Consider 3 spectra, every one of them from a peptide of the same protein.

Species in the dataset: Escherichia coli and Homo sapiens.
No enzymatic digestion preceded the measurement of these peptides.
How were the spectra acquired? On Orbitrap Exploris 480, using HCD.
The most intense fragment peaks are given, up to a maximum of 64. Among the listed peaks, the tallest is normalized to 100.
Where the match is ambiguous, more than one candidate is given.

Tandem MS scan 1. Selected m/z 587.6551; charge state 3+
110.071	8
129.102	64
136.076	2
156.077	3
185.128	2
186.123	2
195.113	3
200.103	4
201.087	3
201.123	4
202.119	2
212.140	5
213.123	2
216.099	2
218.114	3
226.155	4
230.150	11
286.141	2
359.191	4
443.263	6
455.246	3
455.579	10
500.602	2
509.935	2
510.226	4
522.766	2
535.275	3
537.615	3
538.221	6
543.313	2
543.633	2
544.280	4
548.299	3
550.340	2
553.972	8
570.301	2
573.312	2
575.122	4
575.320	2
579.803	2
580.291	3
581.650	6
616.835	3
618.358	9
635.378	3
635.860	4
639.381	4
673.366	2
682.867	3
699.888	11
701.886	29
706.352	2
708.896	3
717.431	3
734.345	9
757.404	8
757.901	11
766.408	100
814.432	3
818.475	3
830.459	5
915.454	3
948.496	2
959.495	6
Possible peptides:
1) TKEGIREETVSLRKD: almost certain, 99%
What each peak is: {"y13^2+": 766.408, "y12^2+": 701.886, "b2": 230.150, "y13-NH3^2+": 757.901, "y5": 618.358, "y13-H2O^2+": 757.404, "y14^3+": 553.972, "p-H2O^3+": 581.650, "y14^2+": 830.459, "b2-H2O": 212.140, "b3": 359.191, "internal TV": 201.123, "y7": 818.475, "y6": 717.431, "b7": 814.432, "y10^2+": 616.835, "y11^2+": 673.366, "b9^2+": 522.766, "b2-NH3": 213.123}

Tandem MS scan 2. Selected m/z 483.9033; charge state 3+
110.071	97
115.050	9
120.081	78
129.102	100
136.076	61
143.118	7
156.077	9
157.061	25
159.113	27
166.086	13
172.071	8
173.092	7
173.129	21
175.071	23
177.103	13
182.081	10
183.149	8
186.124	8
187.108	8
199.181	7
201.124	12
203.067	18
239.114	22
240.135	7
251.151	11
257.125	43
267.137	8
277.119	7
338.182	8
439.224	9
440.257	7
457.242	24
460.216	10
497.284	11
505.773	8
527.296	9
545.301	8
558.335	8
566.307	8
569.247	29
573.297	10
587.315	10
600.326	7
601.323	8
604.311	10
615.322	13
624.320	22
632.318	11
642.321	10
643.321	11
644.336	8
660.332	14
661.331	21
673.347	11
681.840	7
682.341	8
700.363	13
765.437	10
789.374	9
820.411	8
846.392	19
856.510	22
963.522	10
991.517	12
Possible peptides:
1) SDTRLSEGFSIHT: almost certain, 99%
What each peak is: {"imm(H)": 110.071, "imm(F)": 120.081, "y2": 257.125, "y4": 457.242, "a2": 175.071, "y2-H2O": 239.114, "y11^2+": 624.320, "y6": 661.331, "internal LS-CO": 173.129, "b8": 846.392, "b2": 203.067, "b6": 660.332, "y11-H2O^2+": 615.322, "internal LS": 201.124, "y6-H2O": 643.321, "internal IH": 251.151, "b4": 460.216, "b6-H2O": 642.321, "b5": 573.297, "y5": 604.311, "b7": 789.374, "internal SIH": 338.182, "a5": 545.301, "y12^2+ 13C": 682.341, "y12^2+": 681.840}

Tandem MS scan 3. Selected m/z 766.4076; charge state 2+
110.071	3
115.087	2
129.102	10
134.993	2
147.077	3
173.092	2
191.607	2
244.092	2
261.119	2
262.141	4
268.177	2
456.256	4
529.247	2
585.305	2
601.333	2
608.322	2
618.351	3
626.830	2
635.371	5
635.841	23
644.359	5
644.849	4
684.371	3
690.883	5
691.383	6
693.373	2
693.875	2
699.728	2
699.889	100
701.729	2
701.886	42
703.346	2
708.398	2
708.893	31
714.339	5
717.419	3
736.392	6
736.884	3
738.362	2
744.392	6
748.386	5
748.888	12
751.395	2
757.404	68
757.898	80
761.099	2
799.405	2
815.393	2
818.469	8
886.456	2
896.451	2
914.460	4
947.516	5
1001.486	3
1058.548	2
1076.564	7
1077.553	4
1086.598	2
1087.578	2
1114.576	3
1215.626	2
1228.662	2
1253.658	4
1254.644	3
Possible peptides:
1) EGIREETVSLRKD: almost certain, 99%
What each peak is: {"b12^2+": 699.889, "p-NH3^2+": 757.898, "p-H2O^2+": 757.404, "y12^2+": 701.886, "b11^2+": 635.841, "y7": 818.469, "y9": 1076.564, "b12-NH3^2+": 691.383, "b12-H2O^2+": 690.883, "y8": 947.516, "b6": 714.339, "b11-NH3": 1253.658, "y2": 262.141, "b8": 914.460, "b4": 456.256, "y5": 618.351, "b10": 1114.576, "b9": 1001.486, "y6": 717.419, "b5": 585.305, "y12-NH3^2+ 13C": 693.875, "y10-NH3": 1215.626, "y12-NH3^2+": 693.373, "y9-H2O": 1058.548, "b7": 815.393, "b8-H2O": 896.451, "y10-NH3^2+": 608.322, "b11-H2O^2+": 626.830, "y5-NH3": 601.333}

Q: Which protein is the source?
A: Proteasome subunit beta type-1 (PSMB1, P20618, Homo sapiens).

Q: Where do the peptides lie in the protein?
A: SDTRLSEGFSIHT (53-65), TKEGIREETVSLRKD (227-241), EGIREETVSLRKD (229-241).

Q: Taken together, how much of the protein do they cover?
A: The sequence coverage is 28 of 241 residues, equal to 12%.